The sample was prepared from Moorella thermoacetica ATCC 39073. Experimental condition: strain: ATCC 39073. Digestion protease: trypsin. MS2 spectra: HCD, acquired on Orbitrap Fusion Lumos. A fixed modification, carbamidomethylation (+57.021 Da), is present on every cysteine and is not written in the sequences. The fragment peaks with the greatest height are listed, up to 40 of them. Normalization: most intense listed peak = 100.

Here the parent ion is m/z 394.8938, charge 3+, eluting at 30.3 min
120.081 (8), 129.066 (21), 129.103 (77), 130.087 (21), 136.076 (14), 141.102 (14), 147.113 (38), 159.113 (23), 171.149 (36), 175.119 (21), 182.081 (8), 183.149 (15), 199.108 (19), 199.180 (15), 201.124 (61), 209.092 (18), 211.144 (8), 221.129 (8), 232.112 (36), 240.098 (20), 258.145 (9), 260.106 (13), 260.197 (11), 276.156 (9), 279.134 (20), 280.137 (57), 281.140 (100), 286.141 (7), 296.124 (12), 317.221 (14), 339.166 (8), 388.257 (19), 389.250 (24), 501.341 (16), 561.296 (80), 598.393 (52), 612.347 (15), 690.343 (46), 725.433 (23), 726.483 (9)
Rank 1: VVCVLTGHGLK [very high, 99%]
Modifications: only the fixed ones
Molecular formula: C52H91N15O14S
Calculated monoisotopic mass: 1181.6591 Da
Share of listed intensity explained: 25%
Bond coverage: 5 of 10
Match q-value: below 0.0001
Residues the ladder does not order: V1-V4, T6-H8
Explained peaks: 129.103 [y(1)-H2O]; 130.087 [y(1)-NH3]; 147.113 [y(1)]; 159.113 [y(3)++]; 171.149 [a(2)]; 260.197 [y(2)]; 317.221 [y(3)]; 612.347 [y(6)]; 725.433 [y(7)]
Probable co-eluting peptide: EQVVKPLAGLK, charge 3, m/z 394.58; its peaks: 388.257 [y(4)]; 501.341 [y(5)]; 598.393 [y(6)]; 726.483 [y(7)]